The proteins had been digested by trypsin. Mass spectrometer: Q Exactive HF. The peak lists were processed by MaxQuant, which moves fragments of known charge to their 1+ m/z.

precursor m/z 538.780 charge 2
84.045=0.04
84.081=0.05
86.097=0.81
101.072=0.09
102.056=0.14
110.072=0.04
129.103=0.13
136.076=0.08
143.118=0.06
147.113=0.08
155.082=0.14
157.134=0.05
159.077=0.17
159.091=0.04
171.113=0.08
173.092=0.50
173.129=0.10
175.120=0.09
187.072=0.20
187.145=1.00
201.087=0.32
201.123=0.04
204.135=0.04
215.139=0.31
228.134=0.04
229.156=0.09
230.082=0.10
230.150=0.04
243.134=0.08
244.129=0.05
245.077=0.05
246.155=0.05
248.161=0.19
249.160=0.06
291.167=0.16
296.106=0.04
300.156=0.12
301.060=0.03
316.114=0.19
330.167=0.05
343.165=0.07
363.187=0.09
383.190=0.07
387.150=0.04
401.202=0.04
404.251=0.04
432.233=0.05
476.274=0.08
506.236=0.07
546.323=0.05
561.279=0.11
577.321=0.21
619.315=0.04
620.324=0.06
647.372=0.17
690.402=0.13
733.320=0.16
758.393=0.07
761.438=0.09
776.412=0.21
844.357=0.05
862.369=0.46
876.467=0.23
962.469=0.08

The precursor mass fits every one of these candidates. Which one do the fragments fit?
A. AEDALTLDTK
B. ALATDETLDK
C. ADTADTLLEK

A; AEDALTLDTK.

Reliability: 99%
Peak identities: 84.045 is E-H2O immonium | 84.081 is K-NH3 immonium | 86.097 is L/I immonium | 102.056 is E immonium | 129.103 is y1-H2O | 147.113 is y1 | 173.092 is a2 | 201.087 is b2 | 230.150 is y2-H2O | 248.161 is y2 | 300.156 is internal DAL | 316.114 is b3 | 330.167 is internal TLD | 363.187 is y3 | 387.150 is b4 | 401.202 is internal DALT | 476.274 is y4 | 577.321 is y5 | 690.402 is y6 | 761.438 is y7 | 876.467 is y8